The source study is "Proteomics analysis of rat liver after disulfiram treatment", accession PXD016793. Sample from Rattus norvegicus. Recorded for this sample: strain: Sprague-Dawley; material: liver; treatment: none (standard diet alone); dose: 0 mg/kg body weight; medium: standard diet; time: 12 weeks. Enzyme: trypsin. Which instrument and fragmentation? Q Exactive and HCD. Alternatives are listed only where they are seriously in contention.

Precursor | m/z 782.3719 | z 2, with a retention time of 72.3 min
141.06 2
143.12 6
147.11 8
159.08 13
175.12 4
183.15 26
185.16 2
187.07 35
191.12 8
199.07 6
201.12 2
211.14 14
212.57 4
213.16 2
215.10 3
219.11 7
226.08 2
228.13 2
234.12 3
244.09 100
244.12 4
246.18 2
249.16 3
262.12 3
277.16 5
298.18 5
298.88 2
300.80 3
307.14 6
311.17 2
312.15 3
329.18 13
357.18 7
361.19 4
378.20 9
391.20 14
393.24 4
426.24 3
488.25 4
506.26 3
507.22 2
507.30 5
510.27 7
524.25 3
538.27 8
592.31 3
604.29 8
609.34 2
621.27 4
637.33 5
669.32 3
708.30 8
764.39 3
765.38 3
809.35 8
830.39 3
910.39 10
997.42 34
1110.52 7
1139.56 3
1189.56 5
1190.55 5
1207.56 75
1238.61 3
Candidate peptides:
1. DAGLPLSTTSNEAC[Carbamidomethyl]K [99%]
Monoisotopic mass: 1562.7246 Da; Intensity explained: 70%; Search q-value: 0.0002; Neutral mass: 1562.729 Da; Residues whose order the peaks leave open: D1-A2, E12-A13
Identified fragments: 147.11 [y1], 307.14 [y2], 507.22 [y4], 621.27 [y5], 708.30 [y6], 809.35 [y7], 910.39 [y8], 997.42 [y9], 1110.52 [y10], 1207.56 [y11], 604.29 [y11++], 187.07 [b2], 244.09 [b3], 357.18 [b4], 1189.56 [y11-H2O], 1190.55 [y11-NH3], 226.08 [b3-H2O], 159.08 [a2], 329.18 [a4], 183.15 [int(LP-CO)], 201.12 [int(LS)], 211.14 [int(LP)], 298.18 [int(PLS)]